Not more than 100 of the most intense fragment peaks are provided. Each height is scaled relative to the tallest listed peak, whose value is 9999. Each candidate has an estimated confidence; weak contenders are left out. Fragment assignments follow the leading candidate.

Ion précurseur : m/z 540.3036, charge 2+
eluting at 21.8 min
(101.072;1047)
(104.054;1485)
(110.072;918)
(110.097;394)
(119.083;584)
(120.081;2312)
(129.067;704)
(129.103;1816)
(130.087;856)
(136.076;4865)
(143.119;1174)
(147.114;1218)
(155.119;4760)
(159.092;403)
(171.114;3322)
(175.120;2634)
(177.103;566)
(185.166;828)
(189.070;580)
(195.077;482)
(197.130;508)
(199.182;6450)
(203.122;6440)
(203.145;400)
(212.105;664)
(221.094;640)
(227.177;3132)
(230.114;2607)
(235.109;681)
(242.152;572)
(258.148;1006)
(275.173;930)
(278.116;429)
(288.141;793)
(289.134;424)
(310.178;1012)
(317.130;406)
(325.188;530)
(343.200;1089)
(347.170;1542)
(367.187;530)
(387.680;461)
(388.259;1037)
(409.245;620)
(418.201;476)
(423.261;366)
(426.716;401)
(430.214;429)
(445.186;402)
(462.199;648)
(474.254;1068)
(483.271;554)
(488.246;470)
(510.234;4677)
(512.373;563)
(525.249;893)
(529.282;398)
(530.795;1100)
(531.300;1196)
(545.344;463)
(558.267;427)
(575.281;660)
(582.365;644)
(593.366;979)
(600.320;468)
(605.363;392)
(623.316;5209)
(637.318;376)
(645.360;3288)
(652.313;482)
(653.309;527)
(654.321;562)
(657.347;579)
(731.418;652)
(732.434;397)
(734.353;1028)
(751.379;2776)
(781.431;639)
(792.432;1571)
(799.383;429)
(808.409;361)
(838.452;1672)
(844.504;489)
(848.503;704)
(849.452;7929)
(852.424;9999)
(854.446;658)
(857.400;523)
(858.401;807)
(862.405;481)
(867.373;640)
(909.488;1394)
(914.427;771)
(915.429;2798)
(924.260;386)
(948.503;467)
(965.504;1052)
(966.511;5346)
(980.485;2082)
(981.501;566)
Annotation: y1 = 147.114, y2 = 310.178, y3 = 409.245, y5 = 593.366, y7 = 781.431, y8 = 838.452, y9 = 909.488, y10 = 966.511, b2 = 171.114, b3 = 242.152, b7 = 558.267, y1-H2O = 129.103, y1-NH3 = 130.087, a2 = 143.119, prec-H2O^2+ = 531.300, imm(M) = 104.054, imm(Y) = 136.076
Possible sequences:
1. IGAGGMAIVYK (confidence 0.99)
Calculated monoisotopic mass: 1078.5845 Da; Mass error: +7.5 ppm; Explained intensity: 21%; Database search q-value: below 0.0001; From protein: non-specific serine/threonine protein kinase (DEACI_0839, A0A8S0WHJ5); Order taken from the database: G5-M6
Probable co-eluting peptide: VMGFGAEIQK [z=2] - y2 = 275.173, b3 = 288.141, y3 = 388.259, y6 = 645.360, y7 = 792.432, y8 = 849.452, y9 = 980.485

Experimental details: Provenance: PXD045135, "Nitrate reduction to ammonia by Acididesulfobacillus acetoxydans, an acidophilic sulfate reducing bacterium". Sample organism: Acididesulfobacillus acetoxydans. The sample: strain: DSM 29876; material: cells; medium: anoxic basal medium with glycerol and yeast extract; time: mid-exponential phase; treatment: nitrate as electron acceptor (20 mM nitrate). Digestion protease: trypsin. Mass spectrometer Orbitrap Exploris 480, fragmentation HCD.